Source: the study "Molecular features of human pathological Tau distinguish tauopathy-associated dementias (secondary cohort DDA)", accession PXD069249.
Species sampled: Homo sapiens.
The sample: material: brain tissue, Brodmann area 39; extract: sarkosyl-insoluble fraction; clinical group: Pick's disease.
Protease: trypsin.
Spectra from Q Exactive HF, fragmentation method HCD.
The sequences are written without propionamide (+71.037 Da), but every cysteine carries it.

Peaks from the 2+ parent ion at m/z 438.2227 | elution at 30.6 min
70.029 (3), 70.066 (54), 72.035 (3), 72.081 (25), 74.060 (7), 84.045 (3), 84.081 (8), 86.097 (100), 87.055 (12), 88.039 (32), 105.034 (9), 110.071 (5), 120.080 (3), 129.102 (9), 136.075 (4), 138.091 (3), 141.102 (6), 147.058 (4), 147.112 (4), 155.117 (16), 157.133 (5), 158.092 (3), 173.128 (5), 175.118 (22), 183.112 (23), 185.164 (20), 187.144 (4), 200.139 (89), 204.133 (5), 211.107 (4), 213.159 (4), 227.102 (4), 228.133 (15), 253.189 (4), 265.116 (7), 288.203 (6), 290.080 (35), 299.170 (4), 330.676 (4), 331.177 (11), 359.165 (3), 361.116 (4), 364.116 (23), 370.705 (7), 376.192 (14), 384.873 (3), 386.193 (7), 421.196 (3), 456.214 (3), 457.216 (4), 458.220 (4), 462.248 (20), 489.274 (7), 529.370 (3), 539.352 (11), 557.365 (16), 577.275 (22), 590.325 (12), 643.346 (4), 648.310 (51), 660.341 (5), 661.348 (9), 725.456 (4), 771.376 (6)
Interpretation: NLADCLR
ID confidence: confident, 99%
Molecular formula: C35H62N12O12S | Calculated mass: 874.4331 Da | Intensity explained: 51% | Bond coverage: 5 of 6 | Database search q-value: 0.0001 | Order not shown by the fragments: N1-L2
Fragment annotation:
70.029 3 ?
70.066 54 ?
72.035 3 ?
72.081 25 ?
74.060 7 ?
84.045 3 ?
84.081 8 ?
86.097 100 imm(L/I)
87.055 12 a1
88.039 32 imm(D)
105.034 9 ?
110.071 5 ?
120.080 3 ?
129.102 9 ?
136.075 4 ?
138.091 3 ?
141.102 6 ?
147.058 4 ?
147.112 4 ?
155.117 16 ?
157.133 5 ?
158.092 3 y1-NH3
173.128 5 ?
175.118 22 y1
183.112 23 ?
185.164 20 ?
187.144 4 ?
200.139 89 a2
204.133 5 ?
211.107 4 b2-NH3
213.159 4 ?
227.102 4 ?
228.133 15 b2
253.189 4 ?
265.116 7 ?
288.203 6 y2
290.080 35 int(DC)
299.170 4 b3
330.676 4 ?
331.177 11 ?
359.165 3 ?
361.116 4 int(ADC)
364.116 23 ?
370.705 7 ?
376.192 14 ?
384.873 3 ?
386.193 7 ?
421.196 3 ?
456.214 3 ?
457.216 4 ?
458.220 4 ?
462.248 20 y3
489.274 7 ?
529.370 3 ?
539.352 11 ?
557.365 16 ?
577.275 22 y4
590.325 12 ?
643.346 4 ?
648.310 51 y5
660.341 5 ?
661.348 9 ?
725.456 4 ?
771.376 6 ?